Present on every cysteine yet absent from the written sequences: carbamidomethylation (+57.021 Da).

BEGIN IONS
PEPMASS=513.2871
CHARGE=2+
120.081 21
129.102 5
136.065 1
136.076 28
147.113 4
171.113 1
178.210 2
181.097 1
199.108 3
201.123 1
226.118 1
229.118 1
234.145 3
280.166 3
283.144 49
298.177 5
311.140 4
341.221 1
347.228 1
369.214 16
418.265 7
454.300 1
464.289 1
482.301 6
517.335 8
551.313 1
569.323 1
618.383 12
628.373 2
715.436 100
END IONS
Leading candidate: FYPTVAISK
Estimated probability: 0.99
Modified residues: none
Formula: C50H76N10O13
Monoisotopic mass: 1024.5593 Da
Mass error: +0.3 ppm
Share of listed intensity explained: 96%
Organism: Trichoplusia ni
Stretches of unproven order: F1-Y2
Peak annotations: 147.113 [y1]; 234.145 [y2]; 347.228 [y3]; 418.265 [y4]; 517.335 [y5]; 618.383 [y6]; 715.436 [y7]; 311.140 [b2]; 129.102 [y1-H2O]; 201.123 [y4-NH3^2]; 283.144 [a2]; 171.113 [VA internal]; 181.097 [PT-H2O internal]; 199.108 [PT internal]; 280.166 [PTV-H2O internal]; 298.177 [PTV internal]; 369.214 [PTVA internal]; 482.301 [PTVAI internal]; 120.081 [immonium F]; 136.076 [immonium Y]

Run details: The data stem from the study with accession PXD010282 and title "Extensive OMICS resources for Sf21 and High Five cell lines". The study's record names Spodoptera frugiperda and Trichoplusia ni. Sample conditions: strain: High Five; material: cells; extract: tryptic peptides, high pH reversed-phase prefractionated; method: MaxQuant Andromeda peak list, HCD FTMS. Enzyme used for proteolysis: trypsin. Peaks come from MaxQuant's processed lists, in which most multiply charged fragments are given as 1+.